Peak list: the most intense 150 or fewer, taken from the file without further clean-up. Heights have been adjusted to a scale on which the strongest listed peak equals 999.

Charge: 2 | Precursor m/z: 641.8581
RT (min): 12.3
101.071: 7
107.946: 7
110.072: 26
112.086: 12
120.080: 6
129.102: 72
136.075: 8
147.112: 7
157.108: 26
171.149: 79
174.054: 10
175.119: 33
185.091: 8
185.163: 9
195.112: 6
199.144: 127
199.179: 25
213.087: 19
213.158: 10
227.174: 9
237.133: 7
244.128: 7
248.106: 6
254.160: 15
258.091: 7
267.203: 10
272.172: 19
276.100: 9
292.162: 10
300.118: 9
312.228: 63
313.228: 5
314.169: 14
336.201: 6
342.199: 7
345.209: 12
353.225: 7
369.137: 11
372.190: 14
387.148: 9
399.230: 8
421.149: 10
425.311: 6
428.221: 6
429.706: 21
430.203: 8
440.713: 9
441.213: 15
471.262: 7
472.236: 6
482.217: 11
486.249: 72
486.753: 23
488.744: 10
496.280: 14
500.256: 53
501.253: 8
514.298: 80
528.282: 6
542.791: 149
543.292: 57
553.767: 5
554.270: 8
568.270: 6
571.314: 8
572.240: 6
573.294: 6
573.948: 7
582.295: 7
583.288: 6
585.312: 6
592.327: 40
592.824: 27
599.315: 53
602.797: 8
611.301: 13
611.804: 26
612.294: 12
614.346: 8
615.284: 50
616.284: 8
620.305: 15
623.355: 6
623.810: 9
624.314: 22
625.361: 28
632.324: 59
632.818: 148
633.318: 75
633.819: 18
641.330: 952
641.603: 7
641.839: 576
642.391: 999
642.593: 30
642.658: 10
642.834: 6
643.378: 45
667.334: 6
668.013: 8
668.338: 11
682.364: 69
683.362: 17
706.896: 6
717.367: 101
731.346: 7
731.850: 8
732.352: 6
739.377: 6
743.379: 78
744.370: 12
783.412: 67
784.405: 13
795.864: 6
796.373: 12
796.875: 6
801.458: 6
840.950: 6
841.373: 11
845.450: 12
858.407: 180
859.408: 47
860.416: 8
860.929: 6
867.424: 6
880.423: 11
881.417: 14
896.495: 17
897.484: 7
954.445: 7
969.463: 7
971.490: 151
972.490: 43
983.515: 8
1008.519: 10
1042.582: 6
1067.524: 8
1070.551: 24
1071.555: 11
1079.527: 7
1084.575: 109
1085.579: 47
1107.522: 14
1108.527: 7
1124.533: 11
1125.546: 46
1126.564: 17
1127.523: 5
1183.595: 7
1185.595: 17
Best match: VVIIDKDNNPR [99%]
Molecular formula: C55H95N17O18
Theoretical neutral mass: 1281.7041 Da
Explained intensity: 27%
Species: Akkermansia muciniphila
Precursor neutral mass: 1281.702 Da
Peptide ends: one end was not made by the enzyme
Order not fixed by the main ion series: none
Marked peaks: 112.086 immonium R-NH3, 157.108 y1-H2O+, 171.149 a2+, 175.119 y1+, 185.163 VI-CO internal, 199.144 b2+, 199.179 II-CO internal, 213.158 VI internal, 227.174 II internal, 244.128 DK internal, 254.160 y2-H2O+, 272.172 y2+, 312.228 b3+, 313.228 b3+ isotope, 372.190 y6++, 425.311 b4+, 429.706 y7++, 486.249 y8++, 486.753 y8++ isotope, 500.256 y4+, 542.791 y9++, 543.292 y9++ isotope, 592.327 y10++, 592.824 y10++ isotope, 615.284 y5+, 616.284 y5+ isotope, 743.379 y6+, 841.373 y7-NH3+, 858.407 y7+, 859.408 y7+ isotope, 860.416 y7+ 2nd isotope, 971.490 y8+, 972.490 y8+ isotope, 1084.575 y9+, 1085.579 y9+ isotope

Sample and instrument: The sample comes from Akkermansia muciniphila ATCC BAA-835. The sample: strain: MucT (ATCC BAA-835); material: cells; medium: basal medium; treatment: vehicle control; time: 12 h. Digestion of the proteins employed trypsin. Acquisition details: instrument Orbitrap Exploris 480, fragmentation HCD.